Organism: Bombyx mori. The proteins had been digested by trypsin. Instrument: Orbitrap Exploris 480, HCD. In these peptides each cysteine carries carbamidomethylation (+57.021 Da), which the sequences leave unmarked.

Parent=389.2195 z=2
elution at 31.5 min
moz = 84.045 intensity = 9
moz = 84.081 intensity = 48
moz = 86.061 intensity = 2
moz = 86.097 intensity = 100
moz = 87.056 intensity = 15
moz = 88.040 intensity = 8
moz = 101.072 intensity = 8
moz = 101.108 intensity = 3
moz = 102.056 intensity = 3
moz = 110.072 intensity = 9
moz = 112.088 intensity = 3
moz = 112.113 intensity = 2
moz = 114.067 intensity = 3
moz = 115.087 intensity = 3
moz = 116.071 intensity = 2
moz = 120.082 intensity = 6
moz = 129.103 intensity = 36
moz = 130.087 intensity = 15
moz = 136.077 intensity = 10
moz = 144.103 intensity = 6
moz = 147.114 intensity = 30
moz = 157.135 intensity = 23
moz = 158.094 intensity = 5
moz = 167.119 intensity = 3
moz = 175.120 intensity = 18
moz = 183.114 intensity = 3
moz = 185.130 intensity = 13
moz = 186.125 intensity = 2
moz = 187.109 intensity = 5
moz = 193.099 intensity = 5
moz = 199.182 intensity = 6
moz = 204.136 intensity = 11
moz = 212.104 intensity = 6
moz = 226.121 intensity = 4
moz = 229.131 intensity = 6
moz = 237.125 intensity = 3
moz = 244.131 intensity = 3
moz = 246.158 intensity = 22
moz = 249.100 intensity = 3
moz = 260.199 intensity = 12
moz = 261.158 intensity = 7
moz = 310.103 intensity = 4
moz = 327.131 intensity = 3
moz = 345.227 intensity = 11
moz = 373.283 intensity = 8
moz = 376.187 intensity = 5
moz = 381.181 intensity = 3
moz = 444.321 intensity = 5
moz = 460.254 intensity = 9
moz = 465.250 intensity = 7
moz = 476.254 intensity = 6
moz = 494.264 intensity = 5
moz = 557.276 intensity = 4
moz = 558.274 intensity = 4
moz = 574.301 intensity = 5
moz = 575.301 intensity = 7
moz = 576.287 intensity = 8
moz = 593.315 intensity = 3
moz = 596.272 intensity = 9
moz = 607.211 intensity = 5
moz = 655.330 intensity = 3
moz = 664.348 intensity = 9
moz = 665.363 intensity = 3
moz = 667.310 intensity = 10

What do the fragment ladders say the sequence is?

A neutral mass of 776.424 Da follows from the precursor at m/z 389.2195 with charge 2+.

Stepping through the y ions from the C-terminus, beginning from water plus a proton (19.018):
y1 147.114: +128.096 = K
y2 261.158: +114.044 = N
y4 465.250: +204.092 = possibly F + G (order not shown)
y5 593.315: +128.065 = Q
y6 664.348: +71.033 = A
The gap from the last y ion to the whole peptide (MH+) is 113.08, which corresponds to L/I

So far the sequence reads LAQ<gap 204.092>NK, with masses in place of the unread parts. Mass does not tell L from I, so L stands for either.

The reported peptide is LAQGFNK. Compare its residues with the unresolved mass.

Gap 204.092 -> GF (204.090)
Whole peptide: calculated 776.418 Da, measured 776.424.

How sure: almost certain
Assigned peaks: 84.045 [immonium Q-NH3]; 84.081 [immonium K-NH3]; 86.097 [immonium L/I]; 87.056 [immonium N]; 101.072 [immonium Q]; 101.108 [immonium K]; 120.082 [immonium F]; 129.103 [y1-H2O+]; 130.087 [y1-NH3+]; 147.114 [y1+]; 157.135 [a2+]; 167.119 [b2-H2O+]; 185.130 [b2+]; 244.131 [y2-NH3+]; 261.158 [y2+]; 465.250 [y4+]; 576.287 [y5-NH3+]; 593.315 [y5+]; 664.348 [y6+]
Looks chimeric with: KTYTPNDVAR/3 at m/z 388.87, with 175.120 [y1+]; 246.158 [y2+]; 345.227 [y3+]; 460.254 [y4+]; 494.264 [b4+]; 574.301 [y5+]